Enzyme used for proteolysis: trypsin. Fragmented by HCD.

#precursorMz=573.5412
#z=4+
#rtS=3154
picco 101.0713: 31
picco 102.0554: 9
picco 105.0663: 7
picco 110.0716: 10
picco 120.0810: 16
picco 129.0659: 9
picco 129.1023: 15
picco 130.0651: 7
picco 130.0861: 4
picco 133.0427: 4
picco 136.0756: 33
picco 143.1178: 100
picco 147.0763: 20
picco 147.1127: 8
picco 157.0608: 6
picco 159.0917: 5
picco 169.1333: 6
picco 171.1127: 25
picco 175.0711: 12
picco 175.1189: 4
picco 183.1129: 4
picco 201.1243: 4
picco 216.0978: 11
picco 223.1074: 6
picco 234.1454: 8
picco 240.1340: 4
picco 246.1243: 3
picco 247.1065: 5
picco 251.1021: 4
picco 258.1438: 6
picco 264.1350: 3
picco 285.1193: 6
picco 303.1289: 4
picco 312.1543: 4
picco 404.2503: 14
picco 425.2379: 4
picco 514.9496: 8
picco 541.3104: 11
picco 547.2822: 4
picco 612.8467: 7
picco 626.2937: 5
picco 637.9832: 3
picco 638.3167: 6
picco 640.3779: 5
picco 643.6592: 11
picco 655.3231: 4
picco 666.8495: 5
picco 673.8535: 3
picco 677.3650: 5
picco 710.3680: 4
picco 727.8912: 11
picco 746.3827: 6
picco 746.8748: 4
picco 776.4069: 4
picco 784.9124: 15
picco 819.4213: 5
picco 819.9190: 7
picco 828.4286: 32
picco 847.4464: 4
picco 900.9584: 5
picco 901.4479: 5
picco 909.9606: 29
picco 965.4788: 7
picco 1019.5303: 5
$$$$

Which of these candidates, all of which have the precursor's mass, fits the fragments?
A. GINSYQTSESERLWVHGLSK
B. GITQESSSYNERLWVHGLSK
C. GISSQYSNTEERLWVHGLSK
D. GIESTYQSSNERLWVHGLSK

C (GISSQYSNTEERLWVHGLSK). Matched b and y ions by option: 7 for A, 7 for B, 13 for C and 7 for D.

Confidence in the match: 99%
Marked peaks: 147.1127 is y1, 234.1454 is y2, 404.2503 is y4, 541.3104 is y5, 640.3779 is y6, 612.8467 is y10++, 677.3650 is y11++, 727.8912 is y12++, 784.9124 is y13++, 828.4286 is y14++, 909.9606 is y15++, 171.1127 is b2, 258.1438 is b3, 129.1023 is y1-H2O, 130.0861 is y1-NH3, 776.4069 is y13-NH3++, 819.4213 is y14-H2O++, 819.9190 is y14-NH3++, 900.9584 is y15-H2O++, 901.4479 is y15-NH3++, 965.4788 is y16-NH3++, 240.1340 is b3-H2O, 143.1178 is a2, 147.0763 is internal SS-CO, 157.0608 is internal SS-H2O, 175.0711 is internal SS, 183.1129 is internal IS-H2O, 201.1243 is internal IS, 216.0978 is internal SQ, 223.1074 is internal YS-CO, 251.1021 is internal YS, 285.1193 is internal SSQ-H2O, 303.1289 is internal SSQ, 101.0713 is imm. Q, 102.0554 is imm. E, 110.0716 is imm. H, 136.0756 is imm. Y, 159.0917 is imm. W